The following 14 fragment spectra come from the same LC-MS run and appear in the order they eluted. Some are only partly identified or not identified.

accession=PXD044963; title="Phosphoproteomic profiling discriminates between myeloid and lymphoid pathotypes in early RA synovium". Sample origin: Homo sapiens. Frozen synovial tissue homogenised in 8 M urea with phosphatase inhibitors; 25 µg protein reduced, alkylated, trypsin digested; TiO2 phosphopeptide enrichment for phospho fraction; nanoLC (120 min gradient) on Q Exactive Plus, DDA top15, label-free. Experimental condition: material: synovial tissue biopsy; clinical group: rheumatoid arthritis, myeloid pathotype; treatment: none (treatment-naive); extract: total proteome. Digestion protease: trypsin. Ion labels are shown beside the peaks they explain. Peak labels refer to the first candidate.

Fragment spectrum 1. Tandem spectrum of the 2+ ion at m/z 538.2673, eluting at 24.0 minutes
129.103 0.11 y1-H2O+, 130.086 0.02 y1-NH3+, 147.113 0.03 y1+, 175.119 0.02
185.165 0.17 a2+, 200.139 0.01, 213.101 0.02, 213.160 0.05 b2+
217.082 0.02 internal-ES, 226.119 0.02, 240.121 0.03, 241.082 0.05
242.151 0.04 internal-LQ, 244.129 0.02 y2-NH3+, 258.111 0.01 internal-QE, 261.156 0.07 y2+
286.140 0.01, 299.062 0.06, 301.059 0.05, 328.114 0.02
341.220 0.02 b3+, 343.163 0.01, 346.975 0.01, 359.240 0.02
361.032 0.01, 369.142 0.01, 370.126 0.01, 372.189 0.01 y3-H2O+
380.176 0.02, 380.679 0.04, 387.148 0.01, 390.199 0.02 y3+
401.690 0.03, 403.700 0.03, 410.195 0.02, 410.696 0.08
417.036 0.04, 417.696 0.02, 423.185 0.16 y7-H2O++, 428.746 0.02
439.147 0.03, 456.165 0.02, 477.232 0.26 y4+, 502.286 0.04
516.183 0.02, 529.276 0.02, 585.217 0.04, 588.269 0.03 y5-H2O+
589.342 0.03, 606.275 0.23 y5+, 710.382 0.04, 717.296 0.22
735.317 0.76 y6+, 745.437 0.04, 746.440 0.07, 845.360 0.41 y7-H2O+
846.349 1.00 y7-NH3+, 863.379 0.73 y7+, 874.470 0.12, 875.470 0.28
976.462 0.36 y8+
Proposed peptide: VLQEESQ[+0.9840]NK (98%)

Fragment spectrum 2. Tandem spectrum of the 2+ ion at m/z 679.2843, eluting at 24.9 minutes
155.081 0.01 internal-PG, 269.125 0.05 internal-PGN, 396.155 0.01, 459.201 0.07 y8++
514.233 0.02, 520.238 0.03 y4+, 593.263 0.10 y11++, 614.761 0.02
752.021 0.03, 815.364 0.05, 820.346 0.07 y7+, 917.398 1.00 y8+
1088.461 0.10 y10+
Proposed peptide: GDPGNPGQDSQ[+0.9840]ER (85%)

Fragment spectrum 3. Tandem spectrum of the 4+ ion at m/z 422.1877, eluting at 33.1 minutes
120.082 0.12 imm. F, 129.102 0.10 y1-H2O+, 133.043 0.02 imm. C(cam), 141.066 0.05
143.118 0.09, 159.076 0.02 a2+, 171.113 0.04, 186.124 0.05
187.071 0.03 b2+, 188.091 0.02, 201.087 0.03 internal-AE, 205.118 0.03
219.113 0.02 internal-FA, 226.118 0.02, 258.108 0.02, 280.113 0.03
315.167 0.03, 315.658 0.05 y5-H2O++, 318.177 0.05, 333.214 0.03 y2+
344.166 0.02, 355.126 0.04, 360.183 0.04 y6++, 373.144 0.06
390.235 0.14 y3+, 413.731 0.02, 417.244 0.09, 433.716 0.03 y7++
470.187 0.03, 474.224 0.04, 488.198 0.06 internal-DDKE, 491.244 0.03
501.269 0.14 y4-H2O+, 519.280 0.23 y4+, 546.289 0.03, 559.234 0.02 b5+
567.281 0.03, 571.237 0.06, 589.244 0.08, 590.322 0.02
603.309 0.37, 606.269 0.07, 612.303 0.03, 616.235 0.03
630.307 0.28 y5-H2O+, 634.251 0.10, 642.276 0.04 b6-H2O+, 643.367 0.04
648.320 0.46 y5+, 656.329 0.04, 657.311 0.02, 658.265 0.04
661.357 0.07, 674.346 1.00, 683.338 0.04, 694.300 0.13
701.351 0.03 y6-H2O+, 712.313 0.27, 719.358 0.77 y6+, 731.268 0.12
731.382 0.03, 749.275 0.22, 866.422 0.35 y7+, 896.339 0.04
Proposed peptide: ADDKETC[+57.0215]FAEEGK[+58.0055]K (45%); ADDKETC[+57.0215]FAEEGKK[+58.0055] (30%)

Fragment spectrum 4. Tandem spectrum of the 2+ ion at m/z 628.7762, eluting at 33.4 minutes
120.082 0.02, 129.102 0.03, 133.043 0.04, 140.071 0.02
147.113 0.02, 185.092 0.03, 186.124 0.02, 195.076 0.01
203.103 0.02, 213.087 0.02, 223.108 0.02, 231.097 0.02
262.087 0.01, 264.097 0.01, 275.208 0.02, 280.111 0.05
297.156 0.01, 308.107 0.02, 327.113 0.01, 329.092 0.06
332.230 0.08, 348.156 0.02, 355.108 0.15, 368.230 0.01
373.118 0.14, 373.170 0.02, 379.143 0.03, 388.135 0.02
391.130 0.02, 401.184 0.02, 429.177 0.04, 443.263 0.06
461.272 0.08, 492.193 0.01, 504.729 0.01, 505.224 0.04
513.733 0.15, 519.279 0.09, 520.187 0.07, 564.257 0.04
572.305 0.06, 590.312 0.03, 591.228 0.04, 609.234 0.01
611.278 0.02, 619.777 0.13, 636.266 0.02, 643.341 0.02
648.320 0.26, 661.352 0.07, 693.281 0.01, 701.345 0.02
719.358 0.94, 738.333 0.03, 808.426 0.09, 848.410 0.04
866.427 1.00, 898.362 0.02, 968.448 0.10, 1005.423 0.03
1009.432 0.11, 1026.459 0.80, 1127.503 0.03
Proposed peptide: none found

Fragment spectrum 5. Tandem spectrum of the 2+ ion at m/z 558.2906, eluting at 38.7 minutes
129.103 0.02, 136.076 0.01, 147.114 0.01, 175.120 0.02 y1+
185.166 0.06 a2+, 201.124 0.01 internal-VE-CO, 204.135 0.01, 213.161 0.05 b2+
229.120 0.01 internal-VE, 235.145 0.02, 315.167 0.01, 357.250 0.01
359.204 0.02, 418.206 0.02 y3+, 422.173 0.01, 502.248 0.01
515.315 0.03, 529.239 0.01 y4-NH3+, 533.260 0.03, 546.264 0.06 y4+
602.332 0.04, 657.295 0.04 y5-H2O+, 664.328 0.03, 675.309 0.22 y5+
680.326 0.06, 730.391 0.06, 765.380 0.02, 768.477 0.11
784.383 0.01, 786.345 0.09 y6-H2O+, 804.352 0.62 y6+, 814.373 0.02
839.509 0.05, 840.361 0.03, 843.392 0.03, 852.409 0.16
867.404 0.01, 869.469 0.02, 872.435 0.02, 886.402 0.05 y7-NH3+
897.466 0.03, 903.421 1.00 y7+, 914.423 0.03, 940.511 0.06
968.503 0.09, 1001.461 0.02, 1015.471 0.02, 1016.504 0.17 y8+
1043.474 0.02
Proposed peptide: VLVEQ[+0.9840]QQDR (99%)

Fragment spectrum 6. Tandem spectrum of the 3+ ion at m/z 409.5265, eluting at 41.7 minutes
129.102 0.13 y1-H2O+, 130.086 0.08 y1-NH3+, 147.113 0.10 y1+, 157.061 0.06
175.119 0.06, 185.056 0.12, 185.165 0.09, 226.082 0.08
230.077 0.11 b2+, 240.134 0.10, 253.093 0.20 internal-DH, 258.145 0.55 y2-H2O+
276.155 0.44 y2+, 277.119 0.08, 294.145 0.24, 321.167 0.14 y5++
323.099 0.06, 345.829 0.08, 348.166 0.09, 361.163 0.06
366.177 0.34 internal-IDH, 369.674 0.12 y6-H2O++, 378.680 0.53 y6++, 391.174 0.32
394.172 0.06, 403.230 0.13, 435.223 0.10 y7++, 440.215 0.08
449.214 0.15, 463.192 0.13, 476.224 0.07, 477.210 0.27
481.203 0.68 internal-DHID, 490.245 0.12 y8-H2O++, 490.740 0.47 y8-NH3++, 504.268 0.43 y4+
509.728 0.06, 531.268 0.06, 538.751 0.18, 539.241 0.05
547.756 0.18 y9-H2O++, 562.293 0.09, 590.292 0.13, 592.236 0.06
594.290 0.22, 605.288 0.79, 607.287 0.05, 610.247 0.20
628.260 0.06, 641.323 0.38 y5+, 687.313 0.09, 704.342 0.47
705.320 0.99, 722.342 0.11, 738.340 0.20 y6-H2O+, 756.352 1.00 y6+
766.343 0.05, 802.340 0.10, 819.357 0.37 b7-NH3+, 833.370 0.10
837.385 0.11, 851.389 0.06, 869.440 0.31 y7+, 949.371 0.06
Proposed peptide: NN[+0.9840]QIDHIDEK (70%); N[+0.9840]NQIDHIDEK (25%)

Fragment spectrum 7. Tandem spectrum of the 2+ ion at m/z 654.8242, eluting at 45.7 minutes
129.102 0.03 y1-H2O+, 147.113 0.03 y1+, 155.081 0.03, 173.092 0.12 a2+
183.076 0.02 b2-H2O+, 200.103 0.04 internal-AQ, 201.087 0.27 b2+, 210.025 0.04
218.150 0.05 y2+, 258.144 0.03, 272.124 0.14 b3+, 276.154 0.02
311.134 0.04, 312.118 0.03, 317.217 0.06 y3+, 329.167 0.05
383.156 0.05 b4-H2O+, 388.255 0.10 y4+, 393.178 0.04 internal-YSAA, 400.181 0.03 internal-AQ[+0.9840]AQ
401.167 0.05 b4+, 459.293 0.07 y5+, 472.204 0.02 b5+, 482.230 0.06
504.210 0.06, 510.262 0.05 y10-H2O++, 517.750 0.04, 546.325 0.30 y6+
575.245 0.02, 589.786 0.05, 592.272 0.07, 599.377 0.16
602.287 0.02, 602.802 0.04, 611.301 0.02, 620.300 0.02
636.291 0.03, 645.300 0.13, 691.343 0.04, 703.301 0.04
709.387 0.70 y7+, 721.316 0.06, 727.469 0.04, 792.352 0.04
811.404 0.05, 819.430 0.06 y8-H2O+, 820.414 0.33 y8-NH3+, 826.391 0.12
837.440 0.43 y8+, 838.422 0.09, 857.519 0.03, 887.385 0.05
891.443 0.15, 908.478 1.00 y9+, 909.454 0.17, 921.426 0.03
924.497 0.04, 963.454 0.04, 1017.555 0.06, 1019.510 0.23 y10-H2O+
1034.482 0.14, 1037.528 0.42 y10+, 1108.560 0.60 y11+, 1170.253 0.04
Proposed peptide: AEAQ[+0.9840]AQYSAAVAK (99%)

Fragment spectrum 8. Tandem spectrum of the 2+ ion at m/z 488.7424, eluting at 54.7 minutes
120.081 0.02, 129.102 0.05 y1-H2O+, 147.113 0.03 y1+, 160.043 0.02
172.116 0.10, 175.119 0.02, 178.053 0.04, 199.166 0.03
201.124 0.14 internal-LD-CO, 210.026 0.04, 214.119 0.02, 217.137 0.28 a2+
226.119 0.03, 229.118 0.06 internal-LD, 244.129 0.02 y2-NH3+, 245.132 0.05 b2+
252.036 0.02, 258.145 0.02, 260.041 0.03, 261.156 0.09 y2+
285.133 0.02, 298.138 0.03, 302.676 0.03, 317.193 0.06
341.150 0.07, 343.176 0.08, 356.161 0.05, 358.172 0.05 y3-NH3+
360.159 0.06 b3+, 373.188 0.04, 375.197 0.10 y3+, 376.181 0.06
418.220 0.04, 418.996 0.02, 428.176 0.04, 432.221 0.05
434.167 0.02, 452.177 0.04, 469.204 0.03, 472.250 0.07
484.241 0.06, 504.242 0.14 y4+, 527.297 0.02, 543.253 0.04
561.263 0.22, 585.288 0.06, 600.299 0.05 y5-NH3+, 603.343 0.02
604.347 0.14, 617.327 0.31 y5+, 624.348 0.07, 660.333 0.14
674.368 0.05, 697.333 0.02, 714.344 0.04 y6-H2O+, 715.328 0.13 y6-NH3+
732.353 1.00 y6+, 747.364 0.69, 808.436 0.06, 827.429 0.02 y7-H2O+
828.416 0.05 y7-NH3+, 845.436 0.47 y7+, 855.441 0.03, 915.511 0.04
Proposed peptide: MLDLQ[+0.9840]NNK (90%); MLDLQN[+0.9840]NK (10%)

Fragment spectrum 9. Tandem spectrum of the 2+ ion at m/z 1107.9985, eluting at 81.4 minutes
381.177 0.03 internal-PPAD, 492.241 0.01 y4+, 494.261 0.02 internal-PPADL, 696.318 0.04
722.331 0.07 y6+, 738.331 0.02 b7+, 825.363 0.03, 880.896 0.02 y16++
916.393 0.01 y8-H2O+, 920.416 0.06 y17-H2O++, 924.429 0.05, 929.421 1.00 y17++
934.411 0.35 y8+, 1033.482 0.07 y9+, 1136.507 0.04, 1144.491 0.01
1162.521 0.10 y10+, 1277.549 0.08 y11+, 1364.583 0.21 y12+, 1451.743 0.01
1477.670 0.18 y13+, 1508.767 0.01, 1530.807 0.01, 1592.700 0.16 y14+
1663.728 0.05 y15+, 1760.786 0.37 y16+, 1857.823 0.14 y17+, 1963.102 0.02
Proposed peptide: EDIPPADLSDQ[+0.9840]VPDTESETR (99%)

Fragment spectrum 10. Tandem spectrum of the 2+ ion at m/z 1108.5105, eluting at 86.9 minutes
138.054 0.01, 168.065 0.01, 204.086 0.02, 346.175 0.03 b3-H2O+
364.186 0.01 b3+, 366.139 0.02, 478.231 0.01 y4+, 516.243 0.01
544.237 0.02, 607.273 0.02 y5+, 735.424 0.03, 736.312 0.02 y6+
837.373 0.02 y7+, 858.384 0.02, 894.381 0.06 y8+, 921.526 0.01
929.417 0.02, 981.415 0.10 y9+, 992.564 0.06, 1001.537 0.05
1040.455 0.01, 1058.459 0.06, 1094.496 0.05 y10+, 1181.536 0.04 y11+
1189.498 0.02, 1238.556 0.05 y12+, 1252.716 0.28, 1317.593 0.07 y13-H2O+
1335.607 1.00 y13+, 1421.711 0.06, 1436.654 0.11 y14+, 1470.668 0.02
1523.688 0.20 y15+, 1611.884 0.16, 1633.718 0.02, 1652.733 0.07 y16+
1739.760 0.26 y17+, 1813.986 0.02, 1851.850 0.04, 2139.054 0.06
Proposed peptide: YSILSESTPGSLSGTEQ[+0.9840]AEMK (90%)

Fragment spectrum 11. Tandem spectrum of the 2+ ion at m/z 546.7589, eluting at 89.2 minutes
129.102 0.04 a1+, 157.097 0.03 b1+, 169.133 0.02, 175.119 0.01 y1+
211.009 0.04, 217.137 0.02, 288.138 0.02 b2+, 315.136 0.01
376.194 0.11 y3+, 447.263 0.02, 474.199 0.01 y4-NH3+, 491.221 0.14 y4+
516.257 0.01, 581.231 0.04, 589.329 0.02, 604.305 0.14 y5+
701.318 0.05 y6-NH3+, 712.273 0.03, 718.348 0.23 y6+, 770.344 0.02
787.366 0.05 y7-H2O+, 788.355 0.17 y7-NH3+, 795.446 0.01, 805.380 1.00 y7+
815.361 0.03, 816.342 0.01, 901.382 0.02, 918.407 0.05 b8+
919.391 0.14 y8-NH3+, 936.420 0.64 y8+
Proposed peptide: [+43.0058]-LMSNLDSNR (85%)

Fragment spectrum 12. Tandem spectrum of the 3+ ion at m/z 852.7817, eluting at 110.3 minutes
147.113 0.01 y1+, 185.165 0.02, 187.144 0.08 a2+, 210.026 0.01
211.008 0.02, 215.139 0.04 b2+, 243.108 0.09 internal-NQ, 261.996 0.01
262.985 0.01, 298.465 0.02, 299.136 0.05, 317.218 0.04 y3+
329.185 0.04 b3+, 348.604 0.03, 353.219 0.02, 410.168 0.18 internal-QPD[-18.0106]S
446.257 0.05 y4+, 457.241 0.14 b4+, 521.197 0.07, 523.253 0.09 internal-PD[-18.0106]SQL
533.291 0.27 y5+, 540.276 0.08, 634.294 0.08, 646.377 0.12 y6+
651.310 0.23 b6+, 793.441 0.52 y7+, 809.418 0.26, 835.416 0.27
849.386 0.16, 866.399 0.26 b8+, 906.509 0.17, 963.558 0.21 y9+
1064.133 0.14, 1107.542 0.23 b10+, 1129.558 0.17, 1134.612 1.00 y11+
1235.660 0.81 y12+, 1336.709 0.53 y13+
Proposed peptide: TLNQPD[-18.0106]SQLQLTTGNGLFLSEGLK (85%)

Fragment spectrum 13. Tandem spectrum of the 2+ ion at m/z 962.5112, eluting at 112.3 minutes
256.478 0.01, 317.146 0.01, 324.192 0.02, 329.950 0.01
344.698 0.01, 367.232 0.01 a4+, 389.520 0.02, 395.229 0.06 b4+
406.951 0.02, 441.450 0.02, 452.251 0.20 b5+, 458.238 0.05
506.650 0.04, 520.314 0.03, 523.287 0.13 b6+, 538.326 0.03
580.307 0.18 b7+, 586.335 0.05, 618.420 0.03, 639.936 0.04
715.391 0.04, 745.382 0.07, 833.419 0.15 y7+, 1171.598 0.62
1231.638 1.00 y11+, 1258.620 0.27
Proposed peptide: Q[-17.0265]AVLGAGLPISTPC[+57.0215]TTINK (35%)

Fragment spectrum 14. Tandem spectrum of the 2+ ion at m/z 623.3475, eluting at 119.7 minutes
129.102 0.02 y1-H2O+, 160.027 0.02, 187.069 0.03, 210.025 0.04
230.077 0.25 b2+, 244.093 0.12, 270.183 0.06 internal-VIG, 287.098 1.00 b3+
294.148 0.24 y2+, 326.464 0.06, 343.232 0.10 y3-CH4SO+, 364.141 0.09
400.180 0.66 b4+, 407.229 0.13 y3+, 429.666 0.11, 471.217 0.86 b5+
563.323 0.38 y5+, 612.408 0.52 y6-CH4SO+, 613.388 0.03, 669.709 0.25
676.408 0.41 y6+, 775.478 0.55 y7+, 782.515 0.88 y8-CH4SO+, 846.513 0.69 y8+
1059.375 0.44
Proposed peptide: [+43.0058]-ADGLAVIGVLM[+15.9949]K (90%)